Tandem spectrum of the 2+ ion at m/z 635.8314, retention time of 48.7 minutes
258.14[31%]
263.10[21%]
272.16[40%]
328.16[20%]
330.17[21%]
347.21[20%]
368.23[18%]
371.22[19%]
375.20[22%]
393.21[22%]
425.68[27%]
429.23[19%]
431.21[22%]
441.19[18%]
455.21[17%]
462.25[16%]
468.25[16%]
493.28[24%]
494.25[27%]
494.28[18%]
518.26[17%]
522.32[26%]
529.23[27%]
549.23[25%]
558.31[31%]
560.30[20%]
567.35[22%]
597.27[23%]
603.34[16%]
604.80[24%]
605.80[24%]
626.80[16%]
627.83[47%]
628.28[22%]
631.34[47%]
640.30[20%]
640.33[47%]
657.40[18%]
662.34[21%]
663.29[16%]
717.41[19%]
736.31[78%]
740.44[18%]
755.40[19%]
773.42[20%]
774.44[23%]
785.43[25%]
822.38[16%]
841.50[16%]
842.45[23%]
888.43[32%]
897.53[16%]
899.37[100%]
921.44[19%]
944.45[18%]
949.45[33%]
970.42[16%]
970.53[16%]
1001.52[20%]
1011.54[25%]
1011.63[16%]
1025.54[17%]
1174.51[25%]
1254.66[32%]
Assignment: SLGLPYPGGPALE [tentative]
Assigned peaks:
| m/z | ion |
|---|---|
| 258.14 | b3 |
| 429.23 | y4 |
| 468.25 | y5-H2O |
| 631.34 | b6 |
| 640.33 | y7 |
| 785.43 | b8 |
| 842.45 | b9 |

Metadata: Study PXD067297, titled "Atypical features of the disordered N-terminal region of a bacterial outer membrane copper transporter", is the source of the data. The sample was prepared from Caulobacter vibrioides NA1000. Recorded for this sample: strain: NA1000; medium: PYE. Protease: trypsin. The data come from timsTOF Pro.